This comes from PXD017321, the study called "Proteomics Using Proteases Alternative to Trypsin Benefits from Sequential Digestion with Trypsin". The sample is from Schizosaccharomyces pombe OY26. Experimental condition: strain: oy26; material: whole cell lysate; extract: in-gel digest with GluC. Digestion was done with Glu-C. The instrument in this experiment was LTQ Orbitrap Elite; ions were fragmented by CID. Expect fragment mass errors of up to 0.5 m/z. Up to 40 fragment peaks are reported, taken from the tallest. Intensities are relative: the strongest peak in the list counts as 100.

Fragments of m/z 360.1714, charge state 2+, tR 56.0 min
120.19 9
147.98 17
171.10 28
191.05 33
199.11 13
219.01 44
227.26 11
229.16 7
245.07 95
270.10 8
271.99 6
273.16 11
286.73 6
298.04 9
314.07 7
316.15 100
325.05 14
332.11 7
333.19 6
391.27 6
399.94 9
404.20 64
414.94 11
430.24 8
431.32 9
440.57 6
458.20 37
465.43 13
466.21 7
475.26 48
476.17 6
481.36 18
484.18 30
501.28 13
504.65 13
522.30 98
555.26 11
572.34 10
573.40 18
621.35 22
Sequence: AFGQAPE (prob. 99%)
Modified residues: none
Formula: C32H46N8O11
Theoretical neutral mass: 718.3286 Da
Explained intensity: 55%
Cleavages seen: 4 of 6
Species: Schizosaccharomyces pombe
Identified fragments: [(147.98, "y1"), (245.07, "y2"), (316.15, "y3"), (501.28, "y5"), (219.01, "b2"), (404.20, "b4"), (475.26, "b5"), (572.34, "b6"), (458.20, "b5-NH3"), (555.26, "b6-NH3"), (191.05, "a2"), (120.19, "immonium F"), (476.17, "b5 M+1")]